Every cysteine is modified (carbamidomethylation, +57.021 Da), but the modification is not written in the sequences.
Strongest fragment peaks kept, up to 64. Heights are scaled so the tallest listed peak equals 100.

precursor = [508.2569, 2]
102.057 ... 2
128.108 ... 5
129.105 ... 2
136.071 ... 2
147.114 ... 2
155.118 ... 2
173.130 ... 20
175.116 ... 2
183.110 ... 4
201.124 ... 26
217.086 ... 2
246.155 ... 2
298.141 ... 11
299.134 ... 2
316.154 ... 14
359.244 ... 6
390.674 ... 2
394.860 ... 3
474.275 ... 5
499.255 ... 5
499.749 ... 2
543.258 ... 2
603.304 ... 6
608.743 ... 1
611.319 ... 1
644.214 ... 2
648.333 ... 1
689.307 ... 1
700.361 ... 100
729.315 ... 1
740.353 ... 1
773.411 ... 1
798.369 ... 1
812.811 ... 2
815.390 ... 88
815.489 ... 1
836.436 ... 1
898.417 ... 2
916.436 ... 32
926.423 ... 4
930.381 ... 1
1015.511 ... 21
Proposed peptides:
* VTDPEDLAR [high, 99%]
Formula: C42H70N12O17 | Mass error: +1.0 ppm | Share of listed intensity explained: 89% | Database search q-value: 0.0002
Fragment assignments:
- 173.13: a2+
- 175.12: y1+
- 183.11: b2-H2O+
- 201.12: b2+
- 246.16: y2+
- 298.14: b3-H2O+
- 316.15: b3+
- 359.24: y3+
- 474.28: y4+
- 499.26: precursor-H2O++
- 499.75: precursor-NH3++
- 603.30: y5+
- 700.36: y6+
- 798.37: y7-NH3+
- 815.39: y7+
- 898.42: y8-H2O+
- 916.44: y8+
- 1015.51: precursor+

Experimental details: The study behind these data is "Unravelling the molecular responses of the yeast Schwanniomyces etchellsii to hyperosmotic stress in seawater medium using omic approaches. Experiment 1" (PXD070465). Sample conditions: organism: Schwanniomyces etchellsii; strain: CECT 11406; material: yeast cells. Digested with trypsin. The instrument was TripleTOF 6600+.